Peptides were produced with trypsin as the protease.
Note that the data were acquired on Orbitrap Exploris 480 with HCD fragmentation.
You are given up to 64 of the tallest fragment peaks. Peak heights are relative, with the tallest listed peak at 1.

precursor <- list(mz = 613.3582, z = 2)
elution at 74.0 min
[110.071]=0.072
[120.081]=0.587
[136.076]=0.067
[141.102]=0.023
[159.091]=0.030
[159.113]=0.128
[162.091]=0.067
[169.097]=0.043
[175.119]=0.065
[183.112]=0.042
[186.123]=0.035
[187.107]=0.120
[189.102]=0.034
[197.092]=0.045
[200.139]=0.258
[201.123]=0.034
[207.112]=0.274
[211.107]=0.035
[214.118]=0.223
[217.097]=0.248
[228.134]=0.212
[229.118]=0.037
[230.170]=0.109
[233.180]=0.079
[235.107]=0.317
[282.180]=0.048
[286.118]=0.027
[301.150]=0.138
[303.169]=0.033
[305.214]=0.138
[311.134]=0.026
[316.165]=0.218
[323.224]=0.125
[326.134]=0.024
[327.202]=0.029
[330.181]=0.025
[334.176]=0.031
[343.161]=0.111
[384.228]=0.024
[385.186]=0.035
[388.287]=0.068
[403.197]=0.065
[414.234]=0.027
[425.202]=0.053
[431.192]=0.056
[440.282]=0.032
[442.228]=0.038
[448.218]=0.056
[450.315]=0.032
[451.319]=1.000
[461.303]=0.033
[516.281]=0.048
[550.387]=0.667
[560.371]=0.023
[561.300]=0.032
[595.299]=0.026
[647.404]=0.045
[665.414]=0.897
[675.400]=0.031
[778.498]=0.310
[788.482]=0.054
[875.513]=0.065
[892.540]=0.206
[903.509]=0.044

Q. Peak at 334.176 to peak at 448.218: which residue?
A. The gap comes to 114.042. The residue that fits is asparagine (N), residue mass 114.043.

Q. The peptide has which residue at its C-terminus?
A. Lysine [K].

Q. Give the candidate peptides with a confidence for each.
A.
1) FSVNLDVK(tmtpro), 99%

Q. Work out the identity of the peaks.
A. 120.081: Imm-F, 159.113: int. SV-CO, 169.097: int. SV-H2O, 186.123: int. VN-CO, 187.107: int. SV, 200.139: int. NL-CO, 201.123: int. LD-CO, 207.112: a2, 214.118: int. VN, 217.097: b2-H2O, 228.134: int. NL, 229.118: int. LD, 235.107: b2, 301.150: int. SVN, 305.214: intact tag, 316.165: b3-H2O, 327.202: int. VNL, 334.176: b3, 343.161: int. NLD, 414.234: int. SVNL, 431.192: b4-NH3, 442.228: int. VNLD, 448.218: b4, 451.319: y1, 550.387: y2, 561.300: b5, 647.404: y3-H2O, 665.414: y3, 778.498: y4, 875.513: y5-NH3, 892.540: y5

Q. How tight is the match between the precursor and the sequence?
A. Using the theoretical m/z of 613.3592, one obtains an error of -1.7 ppm.

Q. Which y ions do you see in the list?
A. y1, y2, y3, y4 and y5.